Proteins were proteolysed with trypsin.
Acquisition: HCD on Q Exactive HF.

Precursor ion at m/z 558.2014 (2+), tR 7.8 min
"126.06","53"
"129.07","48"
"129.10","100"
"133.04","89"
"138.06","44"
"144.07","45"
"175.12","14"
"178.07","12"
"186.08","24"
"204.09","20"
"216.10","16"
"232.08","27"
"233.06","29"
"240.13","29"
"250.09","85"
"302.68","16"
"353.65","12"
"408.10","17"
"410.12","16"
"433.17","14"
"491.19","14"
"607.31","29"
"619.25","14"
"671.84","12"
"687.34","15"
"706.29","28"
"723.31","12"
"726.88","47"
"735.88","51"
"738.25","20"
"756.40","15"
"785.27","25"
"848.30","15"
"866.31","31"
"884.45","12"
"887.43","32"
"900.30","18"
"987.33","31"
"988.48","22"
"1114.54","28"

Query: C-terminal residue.
Alanine (A).

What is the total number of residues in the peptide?
10 residues long.

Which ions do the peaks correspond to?
y2 +C[Carbamidomethyl]A = 250.09 | y3 +C[Carbamidomethyl] = 410.12 | y6 +KC[Carbamidomethyl]S = 785.27 | y7 +D = 900.30 | y8 +S = 987.33 | b2 +GA = 129.07 | b3 +S = 216.10 | b6 +DKC[Carbamidomethyl] = 619.25 | b7 +S = 706.29 | b7^2 = 353.65 | b8 +C[Carbamidomethyl] = 866.31 | y2-18 = 232.08 | b8-18 = 848.30 | C[Carbamidomethyl]SC[Carbamidomethyl] internal = 408.10 | SDKC[Carbamidomethyl] internal = 491.19 | Imm-C(cam) = 133.04

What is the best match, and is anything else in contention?
GASDKC[Carbamidomethyl]SC[Carbamidomethyl]C[Carbamidomethyl]A
Chance of being right: 0.99